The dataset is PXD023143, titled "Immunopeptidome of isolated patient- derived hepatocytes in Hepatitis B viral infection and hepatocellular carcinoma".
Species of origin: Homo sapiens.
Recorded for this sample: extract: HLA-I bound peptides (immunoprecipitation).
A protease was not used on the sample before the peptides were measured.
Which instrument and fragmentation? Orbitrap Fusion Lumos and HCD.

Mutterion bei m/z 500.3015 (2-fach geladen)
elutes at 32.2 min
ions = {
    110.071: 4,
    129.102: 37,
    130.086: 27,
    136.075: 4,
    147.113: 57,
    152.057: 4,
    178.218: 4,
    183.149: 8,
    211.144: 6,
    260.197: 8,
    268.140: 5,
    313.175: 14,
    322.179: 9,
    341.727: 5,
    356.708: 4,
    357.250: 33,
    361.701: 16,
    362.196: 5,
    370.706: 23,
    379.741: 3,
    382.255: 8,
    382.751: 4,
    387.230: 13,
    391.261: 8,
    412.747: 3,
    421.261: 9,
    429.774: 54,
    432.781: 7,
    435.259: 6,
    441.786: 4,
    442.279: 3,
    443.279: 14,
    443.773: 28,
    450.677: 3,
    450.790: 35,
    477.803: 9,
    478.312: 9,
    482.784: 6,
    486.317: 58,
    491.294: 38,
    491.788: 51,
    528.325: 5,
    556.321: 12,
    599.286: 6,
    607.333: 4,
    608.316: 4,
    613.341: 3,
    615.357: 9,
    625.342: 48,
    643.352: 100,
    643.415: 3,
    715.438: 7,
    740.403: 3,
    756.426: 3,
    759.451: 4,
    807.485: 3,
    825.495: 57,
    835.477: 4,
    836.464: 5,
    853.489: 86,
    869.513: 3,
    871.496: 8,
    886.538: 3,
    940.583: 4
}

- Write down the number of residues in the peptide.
  Residue count: 9.

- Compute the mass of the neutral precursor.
  The neutral mass is 998.588 Da, from (m/z − 1.00728) × 2.

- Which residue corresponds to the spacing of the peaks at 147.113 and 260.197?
  The difference is 113.084, which corresponds to leucine or isoleucine (L/I), residue mass 113.084.

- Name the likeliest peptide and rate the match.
  QRTGLSPLK (confidence 0.98)

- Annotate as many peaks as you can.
  b6 at 643.352; b8 at 853.489; y1 at 147.113; a8 at 825.495; precursor-NH3++ at 491.788; b6-H2O at 625.342; precursor-H2O++ at 491.294; y1-H2O at 129.102; y3 at 357.250; y1-NH3 at 130.086; b7++ at 370.706; b7-H2O++ at 361.701; b6-H2O++ at 313.175; b5 at 556.321; a6 at 615.357; b6++ at 322.179; y2 at 260.197; int. PL-CO at 183.149; y7 at 715.438; int. PL at 211.144; a5 at 528.325; b2-NH3 at 268.140; b8-NH3 at 836.464; b7-NH3++ at 362.196; b8-H2O at 835.477; b7 at 740.403

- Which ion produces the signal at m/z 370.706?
  It is b7++ at m/z 370.706: the first 7 residues (QRTGLSP), charge 2+.